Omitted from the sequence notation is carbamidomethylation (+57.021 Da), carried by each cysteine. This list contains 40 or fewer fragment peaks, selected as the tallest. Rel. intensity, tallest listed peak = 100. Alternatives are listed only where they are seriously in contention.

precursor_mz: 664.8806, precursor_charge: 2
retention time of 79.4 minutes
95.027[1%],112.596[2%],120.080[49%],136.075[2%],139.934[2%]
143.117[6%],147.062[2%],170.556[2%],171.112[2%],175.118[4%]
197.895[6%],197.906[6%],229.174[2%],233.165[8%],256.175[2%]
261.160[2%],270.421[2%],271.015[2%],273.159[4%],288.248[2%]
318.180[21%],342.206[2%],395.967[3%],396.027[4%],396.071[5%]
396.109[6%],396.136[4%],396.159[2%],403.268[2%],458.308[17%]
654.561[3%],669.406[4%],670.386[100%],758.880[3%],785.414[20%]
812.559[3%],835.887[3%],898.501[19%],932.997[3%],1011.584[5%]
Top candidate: GLFIIDPN(deam)GILR (very high)
Elemental formula: C62H101N15O17; Mass error: -2.5 ppm; Share of listed intensity explained: 76%; Bond coverage: 7 of 11; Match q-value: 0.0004; Neutral mass: 1327.747 Da; Order not shown by the fragments: G1-L2, P7-N8, G9-L11
Fragment matches: y6 at 670.386 | F immonium at 120.080 | b3 at 318.180 | y7 at 785.414 | y8 at 898.501 | y4 at 458.308 | LF-CO internal at 233.165 | a2 at 143.117 | y9 at 1011.584 | y1 at 175.118 | b2 at 171.112 | LF internal at 261.160

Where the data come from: The material is from Schistosoma mansoni. The proteins had been digested by trypsin. Data acquired on Q Exactive HF.